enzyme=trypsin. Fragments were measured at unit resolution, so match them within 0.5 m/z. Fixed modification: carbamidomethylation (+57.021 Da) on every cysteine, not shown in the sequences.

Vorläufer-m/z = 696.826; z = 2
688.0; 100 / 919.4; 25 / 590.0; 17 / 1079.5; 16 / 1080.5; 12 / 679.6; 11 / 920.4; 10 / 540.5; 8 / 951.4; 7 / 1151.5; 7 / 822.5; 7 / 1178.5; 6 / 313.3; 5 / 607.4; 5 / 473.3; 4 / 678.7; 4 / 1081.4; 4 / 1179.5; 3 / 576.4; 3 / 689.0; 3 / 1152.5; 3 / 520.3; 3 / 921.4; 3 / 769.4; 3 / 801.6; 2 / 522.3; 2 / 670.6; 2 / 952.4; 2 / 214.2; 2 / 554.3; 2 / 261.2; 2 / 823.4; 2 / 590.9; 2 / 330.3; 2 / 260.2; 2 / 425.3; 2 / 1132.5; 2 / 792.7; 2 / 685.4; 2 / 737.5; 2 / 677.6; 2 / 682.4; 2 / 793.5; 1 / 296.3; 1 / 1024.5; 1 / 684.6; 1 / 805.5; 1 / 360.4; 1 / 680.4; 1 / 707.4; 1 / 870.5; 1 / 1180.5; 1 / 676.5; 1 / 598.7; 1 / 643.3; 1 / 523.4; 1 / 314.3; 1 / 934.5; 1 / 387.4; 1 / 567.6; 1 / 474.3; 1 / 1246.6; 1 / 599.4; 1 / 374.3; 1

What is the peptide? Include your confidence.
QIAEEQSSCVNK
Certainty: 99%
Also possible: none in contention

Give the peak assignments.
  214.2 a2
  261.2 y2
  313.3 b3
  520.3 y4
  554.3 b5-NH3
  576.4 y10^2
  607.4 y5
  688.0 precursor-H2O^2
  769.4 b7-NH3
  822.5 y7
  823.4 y7 isotope
  951.4 y8
  952.4 y8 isotope
  1151.5 y10
  1152.5 y10 isotope

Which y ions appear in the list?
y2, y4, y5, y7, y8 and y10.

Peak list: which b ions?
b3.

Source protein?
J domain-containing protein (A0A8W8HLI1), residues 150 to 161 (shared; other genes: 1).

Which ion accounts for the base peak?
The peak at m/z 688.0 is precursor-H2O^2: the whole peptide after loss of water.